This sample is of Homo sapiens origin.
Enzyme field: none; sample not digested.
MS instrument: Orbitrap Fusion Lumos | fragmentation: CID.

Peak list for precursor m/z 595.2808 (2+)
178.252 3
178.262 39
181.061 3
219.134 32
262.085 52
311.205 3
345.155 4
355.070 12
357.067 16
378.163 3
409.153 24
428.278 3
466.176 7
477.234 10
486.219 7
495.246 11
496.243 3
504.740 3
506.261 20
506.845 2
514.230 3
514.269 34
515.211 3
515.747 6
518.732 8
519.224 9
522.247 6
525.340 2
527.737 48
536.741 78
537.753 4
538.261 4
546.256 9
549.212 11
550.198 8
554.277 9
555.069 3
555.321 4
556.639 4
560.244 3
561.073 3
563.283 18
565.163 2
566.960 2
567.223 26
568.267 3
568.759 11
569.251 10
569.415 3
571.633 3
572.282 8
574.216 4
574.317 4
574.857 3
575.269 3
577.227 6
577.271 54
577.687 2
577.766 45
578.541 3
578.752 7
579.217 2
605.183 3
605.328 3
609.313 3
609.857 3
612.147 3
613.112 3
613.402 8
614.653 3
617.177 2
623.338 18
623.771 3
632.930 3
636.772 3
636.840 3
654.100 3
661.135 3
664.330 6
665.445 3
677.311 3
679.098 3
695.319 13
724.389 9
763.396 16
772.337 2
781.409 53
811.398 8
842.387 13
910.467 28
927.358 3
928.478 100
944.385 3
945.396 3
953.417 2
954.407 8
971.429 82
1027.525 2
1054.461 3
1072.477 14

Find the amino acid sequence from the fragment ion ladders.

Precursor at m/z 595.2808 and 2+, hence neutral mass 1188.547 Da.

We read the y series from the C-terminus, starting from water plus a proton (19.018):
y2 219.134: +200.116 = a gap that may be L/I + S, or T + V (this step gives no order)
y4 495.246: +276.112 = a gap that may be E + F (this step gives no order)
y5 623.338: +128.092 = K
y6 724.389: +101.051 = T
y7 781.409: +57.020 = G
y8 928.478: +147.069 = F
Last y -> MH+ (whole peptide): 261.08 = a gap that may be M(+15.99) + N (this step gives no order)

b-ion ladder, read starting at the N-terminus, from a single proton (1.007):
b2 262.085: +261.078 = a gap that may be M(+15.99) + N (this step gives no order)
b3 409.153: +147.068 = F
b4 466.176: +57.023 = G
b5 567.223: +101.047 = T
b6 695.319: +128.096 = K
b7 842.387: +147.068 = F
b8 971.429: +129.042 = E
b9 1072.477: +101.048 = T
(MH+ - H2O) less the final b ion: 99.07 = V

Putting the steps together: {261.078}FGTKFETV. This is not a full sequence.

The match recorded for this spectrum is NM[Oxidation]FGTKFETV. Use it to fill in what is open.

261.078 = NM[Oxidation] (calculated 261.078)
Whole peptide: calculated 1188.549 Da, measured 1188.547.

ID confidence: 99%
Peak labels: [(219.134, "y2+"), (262.085, "b2+"), (345.155, "b3-CH4SO+"), (378.163, "FET internal"), (409.153, "b3+"), (466.176, "b4+"), (477.234, "y4-H2O+"), (486.219, "b8++"), (495.246, "y4+"), (506.261, "y9-CH4SO++"), (527.737, "b9-H2O++"), (536.741, "b9++"), (538.261, "y9++"), (549.212, "b5-H2O+"), (550.198, "b5-NH3+"), (563.283, "precursor-CH4SO++"), (567.223, "b5+"), (605.328, "y5-H2O+"), (623.338, "y5+"), (677.311, "b6-H2O+"), (695.319, "b6+"), (724.389, "y6+"), (763.396, "y7-H2O+"), (781.409, "y7+"), (842.387, "b7+"), (910.467, "y8-H2O+"), (928.478, "y8+"), (953.417, "b8-H2O+"), (954.407, "b8-NH3+"), (971.429, "b8+"), (1054.461, "b9-H2O+"), (1072.477, "b9+")]